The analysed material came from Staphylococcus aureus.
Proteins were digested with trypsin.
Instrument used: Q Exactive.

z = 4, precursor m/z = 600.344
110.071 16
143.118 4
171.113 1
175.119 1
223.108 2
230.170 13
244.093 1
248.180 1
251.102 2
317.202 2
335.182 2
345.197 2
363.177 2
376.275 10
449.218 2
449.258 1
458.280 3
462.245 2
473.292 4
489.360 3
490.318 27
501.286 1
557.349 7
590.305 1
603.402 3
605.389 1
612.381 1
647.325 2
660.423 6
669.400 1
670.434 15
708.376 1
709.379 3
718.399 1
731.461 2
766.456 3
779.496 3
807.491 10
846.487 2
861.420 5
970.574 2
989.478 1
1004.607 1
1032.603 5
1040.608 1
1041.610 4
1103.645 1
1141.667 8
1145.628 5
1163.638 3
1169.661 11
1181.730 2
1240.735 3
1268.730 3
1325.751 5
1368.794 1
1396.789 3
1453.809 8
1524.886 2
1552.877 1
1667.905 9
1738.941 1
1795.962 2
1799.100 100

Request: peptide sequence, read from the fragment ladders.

The precursor's neutral mass is 2397.347 Da, given m/z 600.344 and charge 4+.

Reading from the C-terminal end, the y series starts at water plus a proton (19.018):
y1 376.275: +357.257 = K(+229.16)
y2 490.318: +114.043 = N
y3 603.402: +113.084 = L/I
y4 660.423: +57.021 = G
y5 731.461: +71.038 = A
y6 846.487: +115.026 = D
From the last y ion up to MH+: 1551.87 = a gap, left open

Starting from a proton (1.007), the b series reads from the N-terminus:
b1 345.197: +344.190 = D with the terminal +229.16
b2 458.280: +113.083 = L/I
b3 557.349: +99.069 = V
b4 670.434: +113.085 = L/I
b5 807.491: +137.057 = H
b? 1032.603: +225.112 = maybe P + Q; order not shown
b? 1169.661: +137.058 = H
b? 1268.730: +99.069 = V
b? 1325.751: +57.021 = G
b? 1396.789: +71.038 = A
b? 1453.809: +57.020 = G
b? 1552.877: +99.068 = V
b? 1667.905: +115.028 = D
b? 1738.941: +71.036 = A
b? 1795.962: +57.021 = G
Final b -> MH+ less water: 584.38 = a gap, left open

Partial sequence: [+229.1629]-DLVLH[gap 225.112]HVGAGVDAGLNK[+229.1629]. I and L are not distinguished.

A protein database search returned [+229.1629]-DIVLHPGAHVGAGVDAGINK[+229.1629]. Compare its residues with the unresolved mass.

The gap of 225.112 is PGA, calculated 225.111.
Its calculated mass is 2397.353 Da, and the precursor gives 2397.347.

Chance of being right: 0.99
Annotated peaks:
110.071  imm(H)
143.118  internal-GI-CO
171.113  internal-GI
230.170  intact tag
244.093  internal-DAG
317.202  a1
345.197  b1
363.177  internal-HPGA
376.275  y1
458.280  b2
462.245  internal-PGAHV
473.292  y2-NH3
490.318  y2
557.349  b3
603.402  y3
660.423  y4
670.434  b4
718.399  b13-H2O²⁺
731.461  y5
779.496  a5
807.491  b5
846.487  y6
1004.607  a8
1032.603  b8
1141.667  a9
1169.661  b9
1240.735  a10
1268.730  b10
1325.751  b11
1368.794  a12
1396.789  b12
1453.809  b13
1524.886  a14
1552.877  b14
1667.905  b15
1738.941  b16
1795.962  b17